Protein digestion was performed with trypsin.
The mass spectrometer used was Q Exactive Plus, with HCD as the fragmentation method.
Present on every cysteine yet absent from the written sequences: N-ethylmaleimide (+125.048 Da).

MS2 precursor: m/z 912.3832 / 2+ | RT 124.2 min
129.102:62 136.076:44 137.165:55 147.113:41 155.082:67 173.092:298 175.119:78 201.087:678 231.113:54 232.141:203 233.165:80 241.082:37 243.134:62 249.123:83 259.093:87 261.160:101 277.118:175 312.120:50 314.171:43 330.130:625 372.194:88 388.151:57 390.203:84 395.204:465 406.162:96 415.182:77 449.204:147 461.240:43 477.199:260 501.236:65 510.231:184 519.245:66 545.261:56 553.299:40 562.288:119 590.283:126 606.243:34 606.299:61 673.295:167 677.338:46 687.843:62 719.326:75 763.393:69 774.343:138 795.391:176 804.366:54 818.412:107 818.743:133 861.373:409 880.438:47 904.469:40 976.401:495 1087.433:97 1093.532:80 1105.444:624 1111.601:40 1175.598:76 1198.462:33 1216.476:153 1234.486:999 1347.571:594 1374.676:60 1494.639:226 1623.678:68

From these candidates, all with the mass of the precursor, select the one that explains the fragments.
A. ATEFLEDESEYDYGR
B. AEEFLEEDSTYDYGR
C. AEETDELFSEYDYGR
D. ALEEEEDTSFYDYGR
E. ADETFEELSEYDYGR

Result: B, AEEFLEEDSTYDYGR. For the b and y ions, the match counts are 8 for A, 18 for B, 9 for C, 6 for D and 5 for E.

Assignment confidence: 99%
Ion assignments: 175.12 -> y1; 232.14 -> y2; 395.20 -> y3; 510.23 -> y4; 673.30 -> y5; 774.34 -> y6; 861.37 -> y7; 976.40 -> y8; 1105.44 -> y9; 1234.49 -> y10; 1347.57 -> y11; 1494.64 -> y12; 1623.68 -> y13; 201.09 -> b2; 330.13 -> b3; 477.20 -> b4; 590.28 -> b5; 719.33 -> b6; 1087.43 -> y9-H2O; 1216.48 -> y10-H2O; 312.12 -> b3-H2O; 173.09 -> a2; 449.20 -> a4; 562.29 -> a5; 233.17 -> FL-CO internal; 241.08 -> EE-H2O internal; 243.13 -> LE internal; 249.12 -> EF-CO internal; 259.09 -> EE internal; 261.16 -> FL internal; 277.12 -> EF internal; 372.19 -> EFL-H2O internal; 388.15 -> EEF-H2O internal; 390.20 -> EFL internal; 406.16 -> EEF internal; 519.25 -> EEFL internal; 136.08 -> Y immonium